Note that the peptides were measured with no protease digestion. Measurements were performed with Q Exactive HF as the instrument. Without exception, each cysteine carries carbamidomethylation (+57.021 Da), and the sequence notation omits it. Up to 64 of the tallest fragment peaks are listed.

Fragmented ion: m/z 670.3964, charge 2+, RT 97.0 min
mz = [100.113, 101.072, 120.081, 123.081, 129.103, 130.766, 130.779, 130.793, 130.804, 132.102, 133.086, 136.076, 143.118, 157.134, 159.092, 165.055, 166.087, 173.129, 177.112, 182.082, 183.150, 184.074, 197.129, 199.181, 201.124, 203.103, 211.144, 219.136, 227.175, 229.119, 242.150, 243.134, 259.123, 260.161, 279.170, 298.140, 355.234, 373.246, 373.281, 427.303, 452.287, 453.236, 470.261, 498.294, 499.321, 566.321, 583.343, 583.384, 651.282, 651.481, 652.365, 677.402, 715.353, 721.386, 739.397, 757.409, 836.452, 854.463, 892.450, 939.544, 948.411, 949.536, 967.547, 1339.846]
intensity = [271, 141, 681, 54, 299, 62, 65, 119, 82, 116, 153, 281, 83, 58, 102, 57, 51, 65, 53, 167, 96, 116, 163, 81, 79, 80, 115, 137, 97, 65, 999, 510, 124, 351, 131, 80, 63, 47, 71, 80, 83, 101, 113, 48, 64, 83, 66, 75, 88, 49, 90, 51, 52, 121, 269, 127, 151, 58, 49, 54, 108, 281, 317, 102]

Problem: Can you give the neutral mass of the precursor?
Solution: M = (m/z − 1.00728) × 2 = 1338.778 Da.

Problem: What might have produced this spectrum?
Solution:
- QLIDLSSPLIQL | 0.99

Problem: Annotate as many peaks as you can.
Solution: {"b2": 242.150, "y2-NH3": 243.134, "y2": 260.161, "b9": 967.547, "b9-H2O": 949.536, "b7-H2O": 739.397, "b8-H2O": 836.452, "a1": 101.072, "b7": 757.409, "y1": 132.102, "int PL": 211.144, "b4": 470.261, "b4-NH3": 453.236, "int LI": 227.175, "int PL-CO": 183.150, "b6-H2O": 652.365, "int PLIQ": 452.287, "b5-NH3": 566.321, "int LI-CO": 199.181, "int LS": 201.124, "y5": 583.384, "b5": 583.343, "int ID": 229.119, "int LS-CO": 173.129, "b3": 355.234, "b8": 854.463, "y3": 373.246}

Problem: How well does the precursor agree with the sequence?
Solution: Theory gives m/z 670.3952; the error is then +1.8 ppm.

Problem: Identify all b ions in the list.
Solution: b2, b3, b4, b5, b7, b8 and b9.